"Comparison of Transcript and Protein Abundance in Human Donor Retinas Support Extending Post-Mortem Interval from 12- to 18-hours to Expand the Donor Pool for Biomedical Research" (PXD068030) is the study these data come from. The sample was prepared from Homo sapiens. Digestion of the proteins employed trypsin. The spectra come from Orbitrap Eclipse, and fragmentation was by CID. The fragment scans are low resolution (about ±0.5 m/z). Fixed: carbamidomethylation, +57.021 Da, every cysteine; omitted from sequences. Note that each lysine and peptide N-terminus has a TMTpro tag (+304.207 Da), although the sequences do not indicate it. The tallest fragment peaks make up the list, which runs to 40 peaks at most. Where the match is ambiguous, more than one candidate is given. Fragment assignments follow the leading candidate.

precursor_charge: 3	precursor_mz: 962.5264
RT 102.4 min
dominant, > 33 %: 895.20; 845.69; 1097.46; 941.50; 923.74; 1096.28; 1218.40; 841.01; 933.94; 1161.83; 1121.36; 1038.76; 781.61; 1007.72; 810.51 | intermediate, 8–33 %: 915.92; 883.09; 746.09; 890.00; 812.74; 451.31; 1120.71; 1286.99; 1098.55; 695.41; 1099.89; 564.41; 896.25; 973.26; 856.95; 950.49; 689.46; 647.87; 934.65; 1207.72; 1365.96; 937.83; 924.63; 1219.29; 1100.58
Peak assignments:
451.31	y1
564.41	y2
695.41	y3
810.51	y4
941.50	y5
1097.46	y7
781.61	b11^2
845.69	b12^2
895.20	b13^2
923.74	b14^2
973.26	b15^2
1038.76	b16^2
1096.28	b17^2
1161.83	b18^2
1218.40	b19^2
689.46	b9^2 or y10-H2O^2
746.09	b10^2 or y11-H2O^2
1100.58	y17^2 or b7-H2O
1098.55	y7 13C
Best hit: QRPDLFGCVIAQVGVMDMLK
Estimated confidence: 0.99
Not ruled out: none in contention
Modified residues: only the fixed ones | Theoretical neutral mass: 2884.5622 Da | Bond coverage: 9 of 19 | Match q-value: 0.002 | Source protein: Prolyl endopeptidase (PREP, P48147) | Position in protein: 566-585 | Organism: Homo sapiens | Neutral mass: 2884.557 Da | Termini: one end was not made by the enzyme | Stretches of unproven order: Q1-A11